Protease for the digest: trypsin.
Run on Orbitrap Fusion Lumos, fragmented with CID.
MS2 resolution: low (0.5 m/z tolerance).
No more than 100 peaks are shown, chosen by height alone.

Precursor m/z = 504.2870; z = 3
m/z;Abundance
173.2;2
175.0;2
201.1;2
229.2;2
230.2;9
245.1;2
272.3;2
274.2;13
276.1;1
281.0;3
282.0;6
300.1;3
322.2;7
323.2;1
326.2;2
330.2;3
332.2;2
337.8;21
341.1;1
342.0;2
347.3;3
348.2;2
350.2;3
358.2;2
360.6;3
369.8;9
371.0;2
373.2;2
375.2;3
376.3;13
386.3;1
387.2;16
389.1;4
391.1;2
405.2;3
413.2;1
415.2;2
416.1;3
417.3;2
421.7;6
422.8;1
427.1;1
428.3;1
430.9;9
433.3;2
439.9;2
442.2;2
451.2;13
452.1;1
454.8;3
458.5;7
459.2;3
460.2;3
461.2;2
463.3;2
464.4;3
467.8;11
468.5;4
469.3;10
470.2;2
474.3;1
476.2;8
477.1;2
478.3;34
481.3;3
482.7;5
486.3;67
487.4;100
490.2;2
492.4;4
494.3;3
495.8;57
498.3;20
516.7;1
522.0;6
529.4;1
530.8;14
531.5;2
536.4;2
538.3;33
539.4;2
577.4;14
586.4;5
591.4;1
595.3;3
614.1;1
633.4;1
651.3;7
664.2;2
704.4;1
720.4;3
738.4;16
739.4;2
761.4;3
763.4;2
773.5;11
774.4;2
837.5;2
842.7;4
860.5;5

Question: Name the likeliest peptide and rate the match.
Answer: (+229.16)-FSLPVSLSEFR
Estimated probability: 0.99

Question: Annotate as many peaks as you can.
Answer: b7^2 = 487.4; b7-H2O^2 = 478.3; y4 = 538.3; b4^2 = 337.8; p-H2O^3 = 498.3; y6 = 738.4; b5^2 = 387.2; b3 = 577.4; b8^2 = 530.8; y3 = 451.2; y8^2 = 467.8; b5 = 773.5; b6^2 = 430.9; y6^2 = 369.8; y5 = 651.3; y2 = 322.2; b6 = 860.5; b2 = 464.4; y6 M+1 = 739.4; y5^2 = 326.2; b5 M+1 = 774.4; y4 M+1 = 539.4; y3 M+1 = 452.1

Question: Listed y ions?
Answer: y2, y3, y4, y5, y6 and y8.

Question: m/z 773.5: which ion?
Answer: m/z 773.5 is labelled b5, which refers to the first 5 residues (FSLPV), charge 1+.

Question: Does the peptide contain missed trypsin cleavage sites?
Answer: None were missed.